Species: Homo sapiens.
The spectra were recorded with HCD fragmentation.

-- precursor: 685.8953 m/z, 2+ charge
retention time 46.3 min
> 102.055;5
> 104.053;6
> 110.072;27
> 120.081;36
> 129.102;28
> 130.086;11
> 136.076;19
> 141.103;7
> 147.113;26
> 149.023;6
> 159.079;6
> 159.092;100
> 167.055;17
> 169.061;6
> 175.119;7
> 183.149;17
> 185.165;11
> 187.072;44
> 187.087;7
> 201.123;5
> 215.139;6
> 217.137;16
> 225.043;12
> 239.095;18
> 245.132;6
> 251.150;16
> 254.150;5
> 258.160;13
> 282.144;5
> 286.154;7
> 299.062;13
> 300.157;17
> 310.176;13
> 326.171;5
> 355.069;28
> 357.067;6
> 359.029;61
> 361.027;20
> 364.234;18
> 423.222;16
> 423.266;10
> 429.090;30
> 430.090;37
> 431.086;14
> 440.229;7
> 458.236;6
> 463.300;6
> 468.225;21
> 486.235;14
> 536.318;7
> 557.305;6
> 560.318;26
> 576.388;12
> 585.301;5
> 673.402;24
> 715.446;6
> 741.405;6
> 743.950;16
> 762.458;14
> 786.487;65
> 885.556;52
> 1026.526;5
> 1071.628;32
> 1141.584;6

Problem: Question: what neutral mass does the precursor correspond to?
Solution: Neutral mass: 1369.776 Da; formula: (m/z − 1.00728) × 2.

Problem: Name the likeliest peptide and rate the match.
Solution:
  EGLWVILHLYK (0.99)

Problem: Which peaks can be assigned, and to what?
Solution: immonium W at 159.092 | y_6 at 786.487 | y_7 at 885.556 | b_2 at 187.072 | y_8 at 1071.628 | y_1-H2O at 129.102 | immonium H at 110.072 | y_4 at 560.318 | y_1 at 147.113 | y_5 at 673.402 | b_4-H2O at 468.225 | immonium Y at 136.076 | int ILH at 364.234 | b_3 at 300.157 | int LH at 251.150 | b_4 at 486.235 | y_2 at 310.176 | int WV-CO at 258.160 | y_1-NH3 at 130.086 | y_8²⁺ at 536.318 | int WV at 286.154 | b_2-H2O at 169.061 | a_2 at 159.079 | int VILH at 463.300 | a_4 at 458.236 | a_5 at 557.305 | b_3-H2O at 282.144 | a_1 at 102.055 | b_5 at 585.301